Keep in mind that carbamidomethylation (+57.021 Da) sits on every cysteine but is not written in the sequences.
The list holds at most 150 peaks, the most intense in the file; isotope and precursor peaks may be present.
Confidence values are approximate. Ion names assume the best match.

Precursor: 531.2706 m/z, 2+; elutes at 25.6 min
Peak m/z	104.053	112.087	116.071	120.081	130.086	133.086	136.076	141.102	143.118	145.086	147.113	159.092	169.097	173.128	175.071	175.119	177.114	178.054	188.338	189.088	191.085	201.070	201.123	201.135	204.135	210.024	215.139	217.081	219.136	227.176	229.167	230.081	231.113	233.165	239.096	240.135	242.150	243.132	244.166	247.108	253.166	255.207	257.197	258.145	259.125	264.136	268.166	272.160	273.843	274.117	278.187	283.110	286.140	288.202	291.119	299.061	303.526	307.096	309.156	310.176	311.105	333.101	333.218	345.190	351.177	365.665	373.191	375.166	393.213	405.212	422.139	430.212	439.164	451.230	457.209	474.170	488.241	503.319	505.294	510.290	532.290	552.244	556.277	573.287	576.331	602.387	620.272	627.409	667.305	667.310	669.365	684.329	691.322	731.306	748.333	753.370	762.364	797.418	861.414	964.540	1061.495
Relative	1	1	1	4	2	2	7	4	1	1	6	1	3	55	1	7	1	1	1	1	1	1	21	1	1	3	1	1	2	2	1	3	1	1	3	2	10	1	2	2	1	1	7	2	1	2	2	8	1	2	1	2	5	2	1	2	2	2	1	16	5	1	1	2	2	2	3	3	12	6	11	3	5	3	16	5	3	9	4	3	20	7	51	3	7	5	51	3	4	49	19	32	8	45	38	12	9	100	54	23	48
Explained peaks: 147.113 [y1 +K], 310.176 [y2 +Y], 457.209 [y3 +M[Oxidation]], 620.272 [y4 +Y], 748.333 [y5 +Q], 861.414 [y6 +L], 201.123 [b2 +SL], 130.086 [y1-NH3], 393.213 [y3-CH4SO], 556.277 [y4-CH4SO], 684.329 [y5-CH4SO], 731.306 [y5-NH3], 797.418 [y6-CH4SO], 173.128 [a2], 405.212 [LQY internal], 439.164 [QYM[Oxidation] internal], 474.170 [YM[Oxidation]Y internal], 552.244 [LQYM[Oxidation] internal], 104.053 [imm(M)], 136.076 [imm(Y)]
Hits:
* SLLQYM[Oxidation]YK, very high, 99%
Modified residues: oxidation on M6; Formula: C49H76N10O14S; Theoretical neutral mass: 1060.5263 Da; Error: +0.3 ppm; Share of listed intensity explained: 59%; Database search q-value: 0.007; From protein: 30S ribosomal protein S15 (CHLRE_06g264300v5, A8HWZ8); Position in protein: 100-107; Precursor neutral mass: 1060.527 Da; Order taken from the database: S1-L2

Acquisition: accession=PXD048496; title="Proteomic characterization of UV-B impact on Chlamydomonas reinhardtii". The sample was obtained from Chlamydomonas reinhardtii. Sample conditions: material: cells, membrane-enriched pellet; treatment: UV-B; time: 16 h; medium: High Salt Medium. Digestion enzyme: trypsin. Acquisition instrument: Q Exactive HF.